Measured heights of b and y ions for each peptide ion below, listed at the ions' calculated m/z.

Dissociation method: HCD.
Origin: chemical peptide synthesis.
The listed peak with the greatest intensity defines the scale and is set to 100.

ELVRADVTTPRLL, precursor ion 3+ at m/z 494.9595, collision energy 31
• 132.102 | 1 "y1"
• 243.134 | 3 "b2"
• 249.674 | 12 "y4^2+"
• 300.197 | 4 "y5^2+"
• 401.287 | 2 "y3"
• 498.340 | 100 "y4"
• 569.341 | 2 "b5"
• 571.338 | 9 "y10^2+"
• 599.388 | 39 "y5"
• 619.846 | 1 "b11^2+"
• 620.872 | 30 "y11^2+"
• 677.414 | 5 "y12^2+"
• 684.367 | 18 "b6"
• 700.435 | 34 "y6"
• 783.436 | 10 "b7"
• 799.504 | 3 "y7"
• 884.484 | 3 "b8"
• 985.531 | 1 "b9"

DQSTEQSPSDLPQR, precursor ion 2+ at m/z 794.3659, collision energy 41
• 175.119 | 65 "y1"
• 244.093 | 53 "b2"
• 303.178 | 6 "y2"
• 331.125 | 9 "b3"
• 400.230 | 59 "y3"
• 513.314 | 100 "y4"
• 628.341 | 6 "y5"
• 715.373 | 5 "y6"
• 812.426 | 46 "y7"
• 899.458 | 29 "y8"
• 1027.517 | 13 "y9"
• 1156.559 | 9 "y10"
• 1257.607 | 4 "y11"
• 1344.639 | 8 "y12"

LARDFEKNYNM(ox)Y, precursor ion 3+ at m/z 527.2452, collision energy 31
• 182.081 | 80 "y1"
• 185.128 | 7 "b2"
• 329.117 | 28 "y2"
• 341.230 | 15 "b3"
• 366.687 | 8 "b6^2+"
• 430.735 | 8 "b7^2+"
• 456.257 | 68 "b4"
• 487.756 | 29 "b8^2+"
• 569.288 | 53 "b9^2+"
• 603.325 | 48 "b5"
• 626.309 | 62 "b10^2+"
• 699.827 | 16 "b11^2+"
• 732.367 | 100 "b6"
• 860.462 | 28 "b7"
• 974.505 | 11 "b8"

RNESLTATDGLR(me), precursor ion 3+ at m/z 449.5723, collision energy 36
• 189.135 | 43 "y1"
• 271.151 | 11 "b2"
• 302.219 | 2 "y2"
• 351.182 | 7 "b6^2+"
• 359.240 | 100 "y3"
• 400.194 | 36 "b3"
• 474.267 | 45 "y4"
• 487.226 | 90 "b4"
• 575.315 | 54 "y5"
• 600.310 | 47 "b5"
• 646.352 | 35 "y6"
• 701.358 | 13 "b6"
• 747.400 | 20 "y7"
• 772.395 | 6 "b7"

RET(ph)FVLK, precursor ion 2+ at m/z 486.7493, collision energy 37
• 147.113 | 100 "y1"
• 260.197 | 56 "y2"
• 286.151 | 35 "b2"
• 359.265 | 3 "y3"
• 467.165 | 11 "b3"
• 506.334 | 5 "y4"
• 614.233 | 8 "b4"
• 713.302 | 38 "b5"
• 826.386 | 6 "b6"

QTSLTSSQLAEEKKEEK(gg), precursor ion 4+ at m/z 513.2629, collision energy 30
• 230.114 | 16 "b2"
• 261.156 | 17 "y1"
• 317.146 | 6 "b3"
• 388.219 | 5 "y5^2+"
• 390.198 | 6 "y2"
• 430.230 | 16 "b4"
• 449.237 | 2 "y10^3+"
• 452.740 | 13 "y6^2+"
• 478.247 | 6 "y11^3+"
• 507.258 | 8 "y12^3+"
• 517.262 | 17 "y7^2+"
• 519.241 | 2 "y3"
• 531.277 | 11 "b5"
• 540.941 | 5 "y13^3+"
• 552.780 | 93 "y8^2+"
• 554.284 | 2 "b15^3+"
• 609.322 | 100 "y9^2+"
• 618.309 | 7 "b6"
• 641.329 | 4 "y16^3+"
• 647.336 | 12 "y4"
• 673.352 | 29 "y10^2+"
• 705.341 | 9 "b7"
• 716.868 | 71 "y11^2+"
• 760.384 | 63 "y12^2+"
• 775.431 | 10 "y5"
• 810.907 | 40 "y13^2+"
• 833.400 | 7 "b8"
• 867.449 | 4 "y14^2+"
• 904.473 | 9 "y6"
• 1033.516 | 8 "y7"
• 1104.553 | 11 "y8"
• 1217.637 | 2 "y9"

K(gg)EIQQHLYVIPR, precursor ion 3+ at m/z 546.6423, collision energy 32
• 175.119 | 9 "y1"
• 272.172 | 15 "y2"
• 372.188 | 9 "b2"
• 385.256 | 15 "y3"
• 439.728 | 20 "b6^2+"
• 449.269 | 12 "y7^2+"
• 484.324 | 33 "y4"
• 485.272 | 6 "b3"
• 496.270 | 9 "b7^2+"
• 513.298 | 2 "y8^2+"
• 577.327 | 11 "y9^2+"
• 627.336 | 5 "b9^2+"
• 633.870 | 57 "y10^2+"
• 647.388 | 100 "y5"
• 698.391 | 33 "y11^2+"
• 741.389 | 12 "b5"
• 760.472 | 46 "y6"
• 878.448 | 9 "b6"
• 897.531 | 18 "y7"
• 1025.589 | 10 "y8"
• 1153.648 | 3 "y9"

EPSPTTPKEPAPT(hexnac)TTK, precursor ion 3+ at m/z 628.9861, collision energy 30
• 147.113 | 13 "y1"
• 227.103 | 9 "b2"
• 248.160 | 24 "y2"
• 314.135 | 4 "b3"
• 349.208 | 22 "y3"
• 375.698 | 9 "y5^2+"
• 419.719 | 9 "b8^2+"
• 459.743 | 18 "y7^2+"
• 568.285 | 3 "b11^2+"
• 636.838 | 27 "y10^2+"
• 653.335 | 3 "y4"
• 687.362 | 13 "y11^2+"
• 737.885 | 9 "y12^2+"
• 750.388 | 100 "y5"
• 786.412 | 26 "y13^2+"
• 821.425 | 18 "y6"
• 829.928 | 28 "y14^2+"
• 918.478 | 53 "y7"
• 967.473 | 5 "b9"
• 1047.521 | 10 "y8"
• 1272.668 | 4 "y10"

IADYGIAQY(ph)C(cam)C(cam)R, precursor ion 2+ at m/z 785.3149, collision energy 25
• 175.119 | 3 "y1"
• 185.128 | 7 "b2"
• 300.155 | 21 "b3"
• 335.150 | 1 "y2"
• 463.219 | 4 "b4"
• 469.156 | 2 "y6^2+"
• 495.180 | 6 "y3"
• 520.240 | 25 "b5"
• 525.698 | 1 "y7^2+"
• 554.209 | 4 "y8^2+"
• 633.324 | 14 "b6"
• 635.741 | 18 "y9^2+"
• 693.254 | 9 "y10^2+"
• 704.361 | 4 "b7"
• 728.773 | 5 "y11^2+"
• 738.210 | 18 "y4"
• 832.420 | 2 "b8"
• 866.268 | 23 "y5"
• 937.306 | 100 "y6"
• 1050.390 | 16 "y7"
• 1107.411 | 38 "y8"
• 1270.474 | 9 "y9"
• 1385.501 | 7 "y10"
• 1456.539 | 2 "y11"

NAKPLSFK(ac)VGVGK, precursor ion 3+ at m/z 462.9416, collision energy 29
• 147.113 | 45 "y1"
• 186.087 | 25 "b2"
• 204.134 | 52 "y2"
• 303.203 | 8 "y3"
• 315.203 | 9 "y6^2+"
• 360.224 | 91 "y4"
• 388.737 | 7 "y7^2+"
• 432.253 | 6 "y8^2+"
• 459.293 | 100 "y5"
• 524.319 | 8 "b5"
• 537.321 | 37 "y10^2+"
• 601.369 | 32 "y11^2+"
• 611.351 | 22 "b6"
• 629.398 | 75 "y6"
• 758.420 | 11 "b7"
• 776.466 | 34 "y7"
• 863.499 | 8 "y8"

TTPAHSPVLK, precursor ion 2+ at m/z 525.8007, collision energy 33
• 147.113 | 26 "y1"
• 203.103 | 17 "b2"
• 260.197 | 12 "y2"
• 340.708 | 21 "y6^2+"
• 376.227 | 8 "y7^2+"
• 424.753 | 100 "y8^2+"
• 456.318 | 19 "y4"
• 475.277 | 5 "y9^2+"
• 543.350 | 18 "y5"
• 595.283 | 2 "b6"
• 680.409 | 17 "y6"
• 751.446 | 13 "y7"
• 791.405 | 4 "b8"
• 848.499 | 47 "y8"
• 904.489 | 2 "b9"